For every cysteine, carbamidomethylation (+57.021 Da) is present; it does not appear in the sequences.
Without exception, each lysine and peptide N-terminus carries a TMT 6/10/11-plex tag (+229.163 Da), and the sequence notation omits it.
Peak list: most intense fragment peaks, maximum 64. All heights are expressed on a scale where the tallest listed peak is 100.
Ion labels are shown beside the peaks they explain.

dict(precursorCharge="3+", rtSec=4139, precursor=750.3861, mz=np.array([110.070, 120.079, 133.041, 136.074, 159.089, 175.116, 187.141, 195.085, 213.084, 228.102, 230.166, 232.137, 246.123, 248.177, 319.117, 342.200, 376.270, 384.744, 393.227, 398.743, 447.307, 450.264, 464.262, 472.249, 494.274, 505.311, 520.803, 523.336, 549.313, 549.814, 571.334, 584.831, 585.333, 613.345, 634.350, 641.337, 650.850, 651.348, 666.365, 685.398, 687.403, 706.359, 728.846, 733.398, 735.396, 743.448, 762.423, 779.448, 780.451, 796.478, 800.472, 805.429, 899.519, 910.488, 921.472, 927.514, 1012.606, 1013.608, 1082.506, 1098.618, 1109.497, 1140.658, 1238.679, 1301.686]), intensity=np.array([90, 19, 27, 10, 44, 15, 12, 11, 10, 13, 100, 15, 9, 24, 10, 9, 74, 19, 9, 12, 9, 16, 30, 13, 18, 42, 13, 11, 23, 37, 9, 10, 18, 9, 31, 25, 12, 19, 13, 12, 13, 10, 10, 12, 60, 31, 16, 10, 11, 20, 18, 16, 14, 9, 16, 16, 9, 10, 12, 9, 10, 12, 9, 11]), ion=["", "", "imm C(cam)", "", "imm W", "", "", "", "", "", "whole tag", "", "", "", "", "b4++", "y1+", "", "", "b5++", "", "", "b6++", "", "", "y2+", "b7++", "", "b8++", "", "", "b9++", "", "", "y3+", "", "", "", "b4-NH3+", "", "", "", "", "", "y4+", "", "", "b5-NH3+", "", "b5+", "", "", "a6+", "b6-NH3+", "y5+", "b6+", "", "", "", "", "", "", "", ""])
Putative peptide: REPALMIGACWTEEK
Assignment confidence: 99%
Not ruled out: none
Modified residues: only the fixed ones; Formula: C93[13C]8H163N23[15N]2O28S2; Matched intensity: 45%; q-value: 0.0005; Protein: Calsyntenin-3 (Clstn3, Q99JH7); Position in protein: 484-498; Protein's organism: Mus musculus; Order not shown by the fragments: R1-A4

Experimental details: Sample: Mus musculus. The sample: run type: fraction series; material: striatum; mixed conditions: vehicle + L-dopa and sitagliptin + L-dopa; fraction: fraction 01. Digestion was done with trypsin. The instrument in this experiment was Orbitrap Exploris 240; ions were fragmented by HCD.